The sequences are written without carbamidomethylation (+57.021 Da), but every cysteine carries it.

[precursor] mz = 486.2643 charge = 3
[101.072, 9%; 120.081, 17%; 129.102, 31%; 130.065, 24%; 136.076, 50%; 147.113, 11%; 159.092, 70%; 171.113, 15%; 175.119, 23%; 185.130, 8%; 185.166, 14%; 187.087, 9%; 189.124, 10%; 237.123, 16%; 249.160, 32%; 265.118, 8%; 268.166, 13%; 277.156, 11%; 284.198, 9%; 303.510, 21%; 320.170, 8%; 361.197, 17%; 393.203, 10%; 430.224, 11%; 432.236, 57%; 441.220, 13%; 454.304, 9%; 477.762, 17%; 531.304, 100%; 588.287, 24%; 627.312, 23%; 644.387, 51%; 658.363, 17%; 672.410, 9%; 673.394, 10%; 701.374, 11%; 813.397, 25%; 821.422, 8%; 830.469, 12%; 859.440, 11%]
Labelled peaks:
  175.12 y1+ +R
  361.20 y2+ +W
  432.24 y3+ +A
  531.30 y4+ +V
  644.39 y5+ +L
  830.47 y6+ +W
  627.31 b6+
  813.40 b7+ +W
  171.11 int(VA)
  284.20 int(LVA)
  159.09 imm. W
Candidates:
1. SKNEPAWLVAWR	99%
Elemental formula: C68H101N19O17 | Bonds covered: 6 of 11 | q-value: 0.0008 | Measured neutral mass: 1455.771 Da

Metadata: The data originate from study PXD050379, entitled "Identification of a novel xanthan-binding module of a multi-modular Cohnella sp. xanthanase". The sample was sourced from Cohnella sp. Experimental condition: strain: 56 VKM B-36720; genome: JAZDQE000000000; material: culture supernatant (secretome); extract: in-gel tryptic digest. Digestion enzyme: trypsin. Instrument: Q Exactive HF, HCD.